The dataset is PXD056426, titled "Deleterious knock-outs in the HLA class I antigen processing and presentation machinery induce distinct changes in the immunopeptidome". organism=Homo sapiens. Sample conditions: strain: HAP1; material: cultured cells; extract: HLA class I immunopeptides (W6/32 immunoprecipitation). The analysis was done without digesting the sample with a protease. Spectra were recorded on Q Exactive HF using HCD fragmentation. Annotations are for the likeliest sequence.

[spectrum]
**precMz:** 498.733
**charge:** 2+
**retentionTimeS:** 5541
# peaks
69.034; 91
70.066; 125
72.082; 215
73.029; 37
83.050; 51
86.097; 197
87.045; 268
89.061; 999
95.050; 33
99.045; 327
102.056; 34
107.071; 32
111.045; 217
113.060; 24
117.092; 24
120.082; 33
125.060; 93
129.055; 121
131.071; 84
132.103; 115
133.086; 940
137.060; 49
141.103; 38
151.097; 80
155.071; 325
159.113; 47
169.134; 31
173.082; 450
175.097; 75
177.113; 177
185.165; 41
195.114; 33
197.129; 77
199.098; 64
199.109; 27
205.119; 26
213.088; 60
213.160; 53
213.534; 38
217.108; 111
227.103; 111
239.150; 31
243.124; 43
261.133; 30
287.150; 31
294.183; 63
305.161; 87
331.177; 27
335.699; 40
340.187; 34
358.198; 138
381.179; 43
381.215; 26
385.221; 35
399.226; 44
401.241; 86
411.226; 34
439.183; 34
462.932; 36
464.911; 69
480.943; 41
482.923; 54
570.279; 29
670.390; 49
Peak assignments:
132.10,y1 +L
358.20,y3 +PE
570.28,y5 +PD
340.19,y3-H2O
213.09,a2
70.07,imm. P
72.08,imm. V
86.10,imm. L/I
102.06,imm. E
Top candidate: (pyro)-QESVPDPEL
Probability: 0.90
Elemental formula: C43H65N9O18; Intensity explained: 13%; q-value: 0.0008; From protein: Ubiquitin-like protein 7 (UBL7, Q96S82); Position in protein: 52-60; Organism: Homo sapiens; Observed mass: 995.451 Da; Residues whose order the peaks leave open: Q1-V4, P5-D6, P7-E8